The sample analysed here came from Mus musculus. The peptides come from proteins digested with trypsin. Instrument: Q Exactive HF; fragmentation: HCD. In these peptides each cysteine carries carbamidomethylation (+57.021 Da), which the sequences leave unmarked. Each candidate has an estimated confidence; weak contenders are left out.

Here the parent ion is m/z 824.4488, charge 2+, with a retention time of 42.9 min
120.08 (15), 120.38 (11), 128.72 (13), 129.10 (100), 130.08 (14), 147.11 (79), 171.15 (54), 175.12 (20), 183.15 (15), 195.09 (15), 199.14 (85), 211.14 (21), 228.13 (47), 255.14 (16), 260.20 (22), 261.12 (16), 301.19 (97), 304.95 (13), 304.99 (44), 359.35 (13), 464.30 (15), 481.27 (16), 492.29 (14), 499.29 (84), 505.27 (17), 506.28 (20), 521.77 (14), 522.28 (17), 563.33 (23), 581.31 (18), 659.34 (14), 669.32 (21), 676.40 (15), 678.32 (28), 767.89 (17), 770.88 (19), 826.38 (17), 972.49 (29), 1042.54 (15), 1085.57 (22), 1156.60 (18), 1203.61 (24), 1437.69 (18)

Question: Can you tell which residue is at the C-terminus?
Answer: K (lysine).

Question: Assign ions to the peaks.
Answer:
147.11: y1 +K
260.20: y2 +L
972.49: y8
1085.57: y9 +L
1156.60: y10 +A
199.14: b2 +VV
492.29: b5 +VGH
563.33: b6 +A
1042.54: b10
521.77: b10²⁺
659.34: b12²⁺ +FQ
129.10: y1-H2O
130.08: y1-NH3
171.15: a2
120.08: imm. F
522.28: b10²⁺ M+1

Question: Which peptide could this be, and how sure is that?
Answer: VVVGHALHNDFQALK
Assignment confidence: 0.99
Could also be: n/a

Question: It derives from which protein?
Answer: Apoptosis-enhancing nuclease (Aen, Q9CZI9), residues 188 to 202.